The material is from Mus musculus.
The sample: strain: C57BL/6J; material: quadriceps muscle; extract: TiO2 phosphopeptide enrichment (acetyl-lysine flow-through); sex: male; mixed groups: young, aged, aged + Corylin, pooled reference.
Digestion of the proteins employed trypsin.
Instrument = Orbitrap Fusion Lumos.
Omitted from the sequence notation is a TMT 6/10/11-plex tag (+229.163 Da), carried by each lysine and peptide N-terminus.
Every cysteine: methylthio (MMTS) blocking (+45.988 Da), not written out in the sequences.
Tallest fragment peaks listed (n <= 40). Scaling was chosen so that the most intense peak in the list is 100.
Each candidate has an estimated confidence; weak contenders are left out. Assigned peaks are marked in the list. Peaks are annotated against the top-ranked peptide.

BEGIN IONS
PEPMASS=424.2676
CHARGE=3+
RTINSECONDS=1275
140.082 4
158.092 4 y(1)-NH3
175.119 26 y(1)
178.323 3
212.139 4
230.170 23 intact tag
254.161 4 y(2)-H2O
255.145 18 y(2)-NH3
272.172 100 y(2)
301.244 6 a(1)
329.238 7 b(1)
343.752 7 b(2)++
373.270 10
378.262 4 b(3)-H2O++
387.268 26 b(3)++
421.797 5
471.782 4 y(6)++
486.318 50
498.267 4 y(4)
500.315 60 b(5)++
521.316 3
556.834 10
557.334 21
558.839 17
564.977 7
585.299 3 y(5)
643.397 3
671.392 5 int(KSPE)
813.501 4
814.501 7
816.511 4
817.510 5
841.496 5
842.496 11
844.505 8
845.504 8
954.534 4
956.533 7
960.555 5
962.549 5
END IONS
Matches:
#1 VKSPEPR	99%
Modified residues: only the fixed ones; Chemical formula: C51[13C]8H101N13[15N]2O15; Calculated monoisotopic mass: 1269.7811 Da; Precursor error: -0.1 ppm; Share of listed intensity explained: 59%; Bond coverage: 5 of 6; Protein: Titin (Ttn, A2ASS6); Residues: 34455-34461; Species: Mus musculus; Measured neutral mass: 1269.781 Da; Order taken from the database: P4-E5